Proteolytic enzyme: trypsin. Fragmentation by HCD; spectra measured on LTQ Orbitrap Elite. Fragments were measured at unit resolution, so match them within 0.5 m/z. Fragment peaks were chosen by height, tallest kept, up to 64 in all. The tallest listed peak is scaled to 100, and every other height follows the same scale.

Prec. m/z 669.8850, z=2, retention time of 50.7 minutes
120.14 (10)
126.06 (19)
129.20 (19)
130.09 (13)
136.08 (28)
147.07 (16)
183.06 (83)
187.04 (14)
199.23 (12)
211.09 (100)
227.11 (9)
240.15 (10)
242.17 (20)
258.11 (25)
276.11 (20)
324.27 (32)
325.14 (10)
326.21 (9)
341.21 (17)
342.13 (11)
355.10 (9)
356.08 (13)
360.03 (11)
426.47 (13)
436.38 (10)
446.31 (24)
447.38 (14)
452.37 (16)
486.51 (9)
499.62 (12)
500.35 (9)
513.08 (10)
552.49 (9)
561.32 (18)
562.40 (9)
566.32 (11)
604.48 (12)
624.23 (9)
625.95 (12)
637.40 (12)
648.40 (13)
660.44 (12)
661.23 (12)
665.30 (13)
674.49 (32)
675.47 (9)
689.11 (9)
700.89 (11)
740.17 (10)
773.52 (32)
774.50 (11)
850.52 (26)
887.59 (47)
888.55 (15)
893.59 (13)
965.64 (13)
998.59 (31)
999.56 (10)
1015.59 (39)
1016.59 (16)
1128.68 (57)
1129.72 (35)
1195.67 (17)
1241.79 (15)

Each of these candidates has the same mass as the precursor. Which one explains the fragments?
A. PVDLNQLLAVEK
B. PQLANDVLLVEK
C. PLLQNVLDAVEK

C, peptide PLLQNVLDAVEK. Matched b and y ions per candidate: 5 for A, 5 for B and 16 for C.

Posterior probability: 99%
Marked peaks:
y1: 147.07
y2: 276.11
y4: 446.31
y5: 561.32
y6: 674.49
y7: 773.52
y8: 887.59
y9: 1015.59
y10: 1128.68
y11: 1241.79
b2: 211.09
b3: 324.27
b4: 452.37
b5: 566.32
b6: 665.30
b8: 893.59
y1-H2O: 129.20
y9-NH3: 998.59
b6-NH3: 648.40
a2: 183.06
y6 isotope: 675.47
y7 isotope: 774.50
y8 isotope: 888.55
y9-NH3 isotope: 999.56
y9 isotope: 1016.59
y10 isotope: 1129.72